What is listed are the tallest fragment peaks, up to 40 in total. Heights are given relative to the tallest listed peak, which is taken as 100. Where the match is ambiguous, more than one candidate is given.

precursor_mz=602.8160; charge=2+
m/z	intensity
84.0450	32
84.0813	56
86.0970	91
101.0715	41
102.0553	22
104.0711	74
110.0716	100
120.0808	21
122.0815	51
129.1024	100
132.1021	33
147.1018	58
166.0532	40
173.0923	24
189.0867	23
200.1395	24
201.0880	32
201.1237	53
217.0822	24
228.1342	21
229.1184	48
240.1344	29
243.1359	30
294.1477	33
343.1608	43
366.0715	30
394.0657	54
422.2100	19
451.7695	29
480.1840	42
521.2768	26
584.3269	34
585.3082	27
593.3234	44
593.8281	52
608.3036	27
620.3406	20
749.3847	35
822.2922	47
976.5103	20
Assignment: VENIEVVQKM(+15.99) (0.99)
Modified residues: oxidation on M10 | Error: +0.4 ppm | Intensity explained: 36% | Cleavages seen: 8 of 9 | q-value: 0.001 | From protein: Leucine-rich PPR motif-containing protein, mitochondrial (LRPPRC, P42704) | Position in protein: 1155-1164 | Species: Homo sapiens | Precursor neutral mass: 1203.617 Da
Annotated peaks:
ion	m/z
immonium E-H2O	84.0450
immonium K-NH3	84.0813
immonium L/I	86.0970
immonium Q	101.0715
immonium E	102.0553
y1	166.0532
a2	201.1237
b2	229.1184
y2	294.1477
b3	343.1608
y3	422.2100
y4	521.2768
y5	620.3406
y6	749.3847
y8	976.5103

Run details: Derived from Homo sapiens. Conditions of this sample: strain: HMy2.C1R transfected with HLA-B*40:02; material: B lymphoblastoid cells; extract: HLA class I-bound peptides (W6/32 immunoaffinity, acid elution). The peptides were analyzed without enzymatic digestion. For these measurements the instrument was Q Exactive and fragmentation was done by HCD.